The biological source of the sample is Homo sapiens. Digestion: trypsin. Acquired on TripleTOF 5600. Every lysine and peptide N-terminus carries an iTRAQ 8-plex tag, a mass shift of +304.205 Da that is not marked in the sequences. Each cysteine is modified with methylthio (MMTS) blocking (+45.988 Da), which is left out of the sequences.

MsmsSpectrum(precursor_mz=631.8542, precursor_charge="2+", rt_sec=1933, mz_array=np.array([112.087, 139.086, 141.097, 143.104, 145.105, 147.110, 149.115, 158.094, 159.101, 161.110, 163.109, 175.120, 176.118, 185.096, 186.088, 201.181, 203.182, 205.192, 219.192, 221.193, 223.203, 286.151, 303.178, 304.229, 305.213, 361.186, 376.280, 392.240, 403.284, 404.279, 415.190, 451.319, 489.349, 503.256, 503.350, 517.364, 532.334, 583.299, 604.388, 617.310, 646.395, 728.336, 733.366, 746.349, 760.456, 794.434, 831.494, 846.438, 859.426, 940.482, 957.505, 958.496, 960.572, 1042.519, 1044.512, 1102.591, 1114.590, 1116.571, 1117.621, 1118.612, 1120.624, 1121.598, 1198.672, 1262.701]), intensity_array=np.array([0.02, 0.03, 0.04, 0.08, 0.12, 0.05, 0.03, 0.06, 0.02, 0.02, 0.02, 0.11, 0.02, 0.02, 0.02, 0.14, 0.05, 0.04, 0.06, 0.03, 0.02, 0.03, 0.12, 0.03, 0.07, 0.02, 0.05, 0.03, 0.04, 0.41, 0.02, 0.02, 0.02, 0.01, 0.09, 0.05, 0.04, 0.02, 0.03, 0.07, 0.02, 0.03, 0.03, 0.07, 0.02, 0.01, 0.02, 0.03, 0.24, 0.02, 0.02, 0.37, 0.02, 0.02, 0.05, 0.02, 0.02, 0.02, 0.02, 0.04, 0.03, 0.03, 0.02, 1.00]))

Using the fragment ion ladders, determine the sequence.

Since the precursor at m/z 631.8542 has charge 2+, its neutral mass is 1261.694 Da.

y ladder from the C-terminus, baseline water + proton = 19.018:
y1 175.120: +156.102 = R
y? 303.178: +128.058 = possibly Q, or A + G
y? 503.256: +200.078 = possibly A + E
y? 617.310: +114.054 = N
y? 746.349: +129.039 = E
y? 859.426: +113.077 = L/I
Spacing between the final y ion and MH+: 403.28 = V with the terminal +304.21

b series | from N-terminus | start H+ (1.007):
b1 404.279: +403.272 = V with the terminal +304.21
b2 517.364: +113.085 = L/I
b4 760.456: +243.092 = possibly D + Q, or E + N, or G + W
b5 831.494: +71.038 = A

From b 831.494, y 303.178 and the neutral mass: 129.04 = E

The steps fix VLENAE<128.058>R, where a mass stands for residues that they leave open. L stands for leucine or isoleucine, which have the same mass.

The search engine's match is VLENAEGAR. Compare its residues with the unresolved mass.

128.058 Da is GA, whose residues add up to 128.059.
Calculated mass 1261.693 Da; observed 1261.694 Da.

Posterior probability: 99%
Peak labels: 112.09 (imm(R-NH3)), 158.09 (y_1-NH3), 175.12 (y_1), 286.15 (y_3-NH3), 303.18 (y_3), 305.21 (cleaved tag), 376.28 (a_1), 404.28 (b_1), 415.19 (y_4-NH3), 503.26 (y_5), 517.36 (b_2), 617.31 (y_6), 728.34 (y_7-H2O), 746.35 (y_7), 760.46 (b_4), 831.49 (b_5), 859.43 (y_8), 1262.70 (precursor)